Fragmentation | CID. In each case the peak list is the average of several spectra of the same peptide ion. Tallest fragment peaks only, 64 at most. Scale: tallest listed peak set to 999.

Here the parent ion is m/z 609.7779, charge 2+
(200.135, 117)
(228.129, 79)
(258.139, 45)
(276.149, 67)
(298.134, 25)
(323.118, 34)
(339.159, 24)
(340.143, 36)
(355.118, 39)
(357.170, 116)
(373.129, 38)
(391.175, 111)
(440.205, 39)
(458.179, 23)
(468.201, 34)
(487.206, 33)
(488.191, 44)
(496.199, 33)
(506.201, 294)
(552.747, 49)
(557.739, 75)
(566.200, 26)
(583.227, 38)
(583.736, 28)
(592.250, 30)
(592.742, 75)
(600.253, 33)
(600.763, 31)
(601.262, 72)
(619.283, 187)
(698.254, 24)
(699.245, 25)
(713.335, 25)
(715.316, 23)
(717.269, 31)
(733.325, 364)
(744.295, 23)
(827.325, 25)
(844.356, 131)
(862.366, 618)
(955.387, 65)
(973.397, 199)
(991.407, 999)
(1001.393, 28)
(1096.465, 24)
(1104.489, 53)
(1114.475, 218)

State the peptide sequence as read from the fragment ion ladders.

Given a precursor m/z of 609.7779 and a charge of 2+, the neutral mass equals 1217.541 Da.

y series read C-terminus first; origin at water plus a proton (19.018):
y2 276.149: +257.131 = a gap (could be A + W, or E + K, or R + T, in either order)
y3 391.175: +115.026 = D
y4 506.201: +115.026 = D
y5 619.283: +113.082 = L/I
y6 733.325: +114.042 = N
y7 862.366: +129.041 = E
y8 991.407: +129.041 = E
y9 1104.489: +113.082 = L/I
Step from the final y ion to the whole peptide (MH+): 114.06 = N

The b ladder begins at 1.007 (a proton) and is read from the N-terminus:
b2 228.129: +227.122 = a gap (could be A + R, or L/I + N, or Q + V, in either order)
b3 357.170: +129.041 = E
b5 600.253: +243.083 = a gap (could be D + Q, or E + N, or G + W, in either order)
b6 713.335: +113.082 = L/I

These singly charged ions give only part of the sequence: NLEENLDD<gap 257.131>. Leu and Ile weigh the same, so both are written L.

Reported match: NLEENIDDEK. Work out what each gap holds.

Gap 257.131 -> EK (257.138)
Total: 1217.541 Da calculated, 1217.541 Da from the precursor.

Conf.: 0.99
Identified fragments: 991.41 [y8] | 862.37 [y7] | 733.33 [y6] | 506.20 [y4] | 973.40 [y8-H2O] | 619.28 [y5] | 844.36 [y7-H2O] | 200.14 [a2] | 357.17 [b3] | 391.18 [y3] | 228.13 [b2] | 601.26 [precursor-NH3^2] | 276.15 [y2] | 1104.49 [y9] | 552.75 [y9^2] | 258.14 [y2-H2O] | 488.19 [y4-H2O] | 355.12 [internal EEN-H2O] | 583.23 [b5-NH3] | 373.13 [internal EEN] | 340.14 [b3-NH3] | 468.20 [b4-H2O] | 487.21 [y8-H2O^2] | 600.25 [b5] | 600.76 [precursor-H2O^2] | 713.34 [b6] | 339.16 [b3-H2O] | 458.18 [internal NIDD] | 715.32 [y6-H2O]